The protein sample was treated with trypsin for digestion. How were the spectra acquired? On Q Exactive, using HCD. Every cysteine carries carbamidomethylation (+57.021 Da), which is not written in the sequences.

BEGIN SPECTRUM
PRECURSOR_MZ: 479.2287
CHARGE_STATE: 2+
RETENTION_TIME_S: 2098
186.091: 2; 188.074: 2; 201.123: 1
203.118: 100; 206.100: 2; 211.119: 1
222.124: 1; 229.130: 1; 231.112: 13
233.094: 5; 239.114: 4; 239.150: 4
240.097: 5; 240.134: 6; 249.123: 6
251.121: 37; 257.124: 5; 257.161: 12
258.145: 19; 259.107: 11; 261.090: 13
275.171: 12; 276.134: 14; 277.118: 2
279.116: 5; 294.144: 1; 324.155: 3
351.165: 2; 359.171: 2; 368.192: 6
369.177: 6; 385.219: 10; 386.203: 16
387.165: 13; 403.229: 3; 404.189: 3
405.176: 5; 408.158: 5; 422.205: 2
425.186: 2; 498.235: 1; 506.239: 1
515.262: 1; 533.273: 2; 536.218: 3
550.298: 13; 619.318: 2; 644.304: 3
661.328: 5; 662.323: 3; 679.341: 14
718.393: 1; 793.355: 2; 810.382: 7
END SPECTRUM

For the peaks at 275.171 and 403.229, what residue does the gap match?
Between the peaks lies a gap of 128.058, matching glutamine (Q), for which the residue mass is 128.059.

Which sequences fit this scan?
FMEFQQK, very strong

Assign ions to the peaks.
a2 251.12
y2-H2O 257.16
y2-NH3 258.15
y2 275.17
b2 279.12
y3-H2O 385.22
y3-NH3 386.20
int EFQ-H2O 387.17
y3 403.23
int FQQ 404.19
int EFQ 405.18
b3 408.16
y4-NH3 533.27
int MEFQ 536.22
y4 550.30
y5-H2O 661.33
y5 679.34
y6-NH3 793.36
y6 810.38

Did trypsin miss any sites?
The peptide contains none.